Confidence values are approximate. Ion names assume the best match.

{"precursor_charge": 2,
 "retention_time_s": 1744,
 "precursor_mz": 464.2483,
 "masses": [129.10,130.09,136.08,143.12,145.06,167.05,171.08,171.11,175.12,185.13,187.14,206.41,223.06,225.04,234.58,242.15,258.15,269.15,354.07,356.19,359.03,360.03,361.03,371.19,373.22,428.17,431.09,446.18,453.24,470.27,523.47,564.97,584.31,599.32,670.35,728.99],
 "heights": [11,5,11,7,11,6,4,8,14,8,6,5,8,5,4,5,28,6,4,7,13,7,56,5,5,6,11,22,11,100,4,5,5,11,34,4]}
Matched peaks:
- 175.12: y1
- 373.22: y3
- 470.27: y4
- 599.32: y5
- 670.35: y6
- 145.06: b2
- 258.15: b3
- 356.19: y3-NH3
- 453.24: y4-NH3
- 143.12: GL-CO internal
- 171.11: GL internal
- 185.13: LA internal
- 242.15: GLA internal
Match: SGLAEPPTR (prob. 0.99)
Elemental formula: C39H66N12O14; Calculated mass: 926.4821 Da; Error: -0.1 ppm; Intensity explained: 54%; Bond coverage: 6 of 8; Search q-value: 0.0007; Protein's organism: Aspergillus fumigatus; Measured neutral mass: 926.482 Da

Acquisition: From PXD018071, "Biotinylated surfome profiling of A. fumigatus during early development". This one is from Aspergillus fumigatus CEA10. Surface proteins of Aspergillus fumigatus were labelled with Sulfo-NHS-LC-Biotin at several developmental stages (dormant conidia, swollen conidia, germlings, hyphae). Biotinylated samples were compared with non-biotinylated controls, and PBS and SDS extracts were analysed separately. Sample conditions: strain: CEA10; extract: SDS buffer extract. The protease here was trypsin. The data come from Q Exactive HF.